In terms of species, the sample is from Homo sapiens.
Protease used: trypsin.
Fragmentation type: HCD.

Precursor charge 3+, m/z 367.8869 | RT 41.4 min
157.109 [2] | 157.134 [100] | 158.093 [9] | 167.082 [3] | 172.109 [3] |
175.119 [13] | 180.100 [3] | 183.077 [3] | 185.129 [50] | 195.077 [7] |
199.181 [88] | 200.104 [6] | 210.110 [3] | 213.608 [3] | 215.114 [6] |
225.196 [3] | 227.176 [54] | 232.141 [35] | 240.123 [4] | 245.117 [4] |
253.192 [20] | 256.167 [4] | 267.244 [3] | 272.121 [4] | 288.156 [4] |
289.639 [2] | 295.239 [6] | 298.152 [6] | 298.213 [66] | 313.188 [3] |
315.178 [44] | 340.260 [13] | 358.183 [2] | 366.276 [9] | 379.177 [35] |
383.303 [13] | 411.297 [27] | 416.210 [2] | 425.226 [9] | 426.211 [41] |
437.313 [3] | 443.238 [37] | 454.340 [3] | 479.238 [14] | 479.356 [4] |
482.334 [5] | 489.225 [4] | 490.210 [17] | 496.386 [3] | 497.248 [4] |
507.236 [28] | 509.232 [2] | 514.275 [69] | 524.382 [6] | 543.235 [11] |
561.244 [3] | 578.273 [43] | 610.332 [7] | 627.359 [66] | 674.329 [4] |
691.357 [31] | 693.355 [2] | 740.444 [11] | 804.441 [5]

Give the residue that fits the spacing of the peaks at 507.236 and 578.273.
The distance between the peaks is 71.037, which fits the residue mass of alanine (A), 71.037.

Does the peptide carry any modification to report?
Yes, this peptide has oxidation on M8.

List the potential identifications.
ALILLAQM(ox)GR 0.99

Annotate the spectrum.
ion	m/z
a2	157.134
internal LI-CO	199.181
y5-CH4SO	514.275
b3	298.213
y6-CH4SO	627.359
internal LI	227.176
b2	185.129
y3-CH4SO	315.178
y5	578.273
y4-CH4SO	443.238
y2	232.141
y3	379.177
y6	691.357
y4	507.236
b4	411.297
y4-NH3	490.210
internal LIL	340.260
y1	175.119
a4	383.303
y7-CH4SO	740.444
y1-NH3	158.093
b5	524.382
internal AQ	200.104
y2-NH3	215.114
y7	804.441
y4-H2O	489.225
y6-NH3	674.329
internal LAQ	313.188
internal AQ-CO	172.109
a5	496.386
y5-NH3	561.244
y5²⁺	289.639
y1-H2O	157.109

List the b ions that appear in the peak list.
b2, b3, b4 and b5.

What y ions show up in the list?
y1, y2, y3, y4, y5, y6 and y7.

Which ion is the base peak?
The ion a2 gives the peak at m/z 157.134; it corresponds to the first 2 residues (AL), charge 1+, minus CO.